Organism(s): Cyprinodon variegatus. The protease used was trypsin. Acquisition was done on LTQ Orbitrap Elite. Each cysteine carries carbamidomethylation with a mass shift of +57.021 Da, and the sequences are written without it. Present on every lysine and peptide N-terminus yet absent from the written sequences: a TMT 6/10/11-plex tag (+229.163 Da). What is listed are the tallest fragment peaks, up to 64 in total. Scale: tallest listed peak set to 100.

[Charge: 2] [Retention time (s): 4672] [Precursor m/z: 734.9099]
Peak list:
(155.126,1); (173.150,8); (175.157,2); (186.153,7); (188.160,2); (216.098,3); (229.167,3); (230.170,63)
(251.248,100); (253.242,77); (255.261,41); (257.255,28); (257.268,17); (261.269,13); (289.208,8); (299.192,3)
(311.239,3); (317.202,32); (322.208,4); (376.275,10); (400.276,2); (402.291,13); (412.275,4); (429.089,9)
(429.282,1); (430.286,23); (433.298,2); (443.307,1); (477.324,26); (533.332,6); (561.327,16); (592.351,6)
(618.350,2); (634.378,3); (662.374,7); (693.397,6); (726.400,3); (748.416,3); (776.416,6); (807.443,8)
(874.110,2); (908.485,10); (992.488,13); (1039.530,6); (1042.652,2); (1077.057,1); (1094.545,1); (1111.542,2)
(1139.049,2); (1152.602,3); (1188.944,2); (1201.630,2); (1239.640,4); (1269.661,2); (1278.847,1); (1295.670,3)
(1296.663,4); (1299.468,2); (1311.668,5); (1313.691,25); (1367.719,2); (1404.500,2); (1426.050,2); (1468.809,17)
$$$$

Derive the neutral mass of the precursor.
1467.805 Da, calculated as (m/z − 1.00728) × 2.

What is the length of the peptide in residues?
Peptide length = 9 residues.

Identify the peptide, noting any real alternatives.
SLMTNTDTK - 99%

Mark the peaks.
{"cleaved tag": 230.170, "b1": 317.202, "y2": 477.324, "b2": 430.286, "p": 1468.809, "b3": 561.327, "b7": 992.488, "a2": 402.291, "y6": 908.485, "y1": 376.275, "a1": 289.208, "y5": 807.443, "b4": 662.374, "y3": 592.351, "y4": 693.397, "a3": 533.332, "b5": 776.416, "y7": 1039.530, "b2-H2O": 412.275, "p-NH3 2+": 726.400, "a4": 634.378, "y8": 1152.602}

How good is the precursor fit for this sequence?
+3.0 ppm, based on a calculated m/z of 734.9077.

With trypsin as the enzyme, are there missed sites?
The peptide contains none.

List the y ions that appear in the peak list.
y1, y2, y3, y4, y5, y6, y7 and y8.

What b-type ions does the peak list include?
b1, b2, b3, b4, b5 and b7.